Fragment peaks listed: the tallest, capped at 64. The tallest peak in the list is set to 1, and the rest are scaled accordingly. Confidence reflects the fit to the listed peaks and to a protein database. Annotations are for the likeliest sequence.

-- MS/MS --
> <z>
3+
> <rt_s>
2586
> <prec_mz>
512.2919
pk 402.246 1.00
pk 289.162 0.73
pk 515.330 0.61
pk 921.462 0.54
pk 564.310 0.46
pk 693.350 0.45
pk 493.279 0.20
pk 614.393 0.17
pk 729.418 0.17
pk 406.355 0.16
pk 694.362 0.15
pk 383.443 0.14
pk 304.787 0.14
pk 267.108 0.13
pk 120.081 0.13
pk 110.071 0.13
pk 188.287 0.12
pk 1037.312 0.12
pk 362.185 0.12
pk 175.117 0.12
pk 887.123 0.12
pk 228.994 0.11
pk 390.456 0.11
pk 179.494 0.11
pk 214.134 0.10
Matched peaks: 110.071 imm. H | 175.117 y1 | 267.108 b2 | 289.162 y3 | 362.185 b3-H2O | 402.246 y4 | 493.279 b4 | 515.330 y5 | 564.310 b5 | 614.393 y6 | 693.350 b6 | 729.418 y7 | 921.462 b8
Best match: HELIAEIDVLLGGR
Match probability: 0.99
Modifications: none | Chemical formula: C68H115N19O21 | Matched intensity: 76% | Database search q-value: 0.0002 | Neutral mass: 1533.854 Da | Residues whose order the peaks leave open: H1-E2

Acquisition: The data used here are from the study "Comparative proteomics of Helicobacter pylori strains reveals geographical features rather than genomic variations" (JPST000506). Experimental condition: organism: Helicobacter pylori. The protease used was trypsin.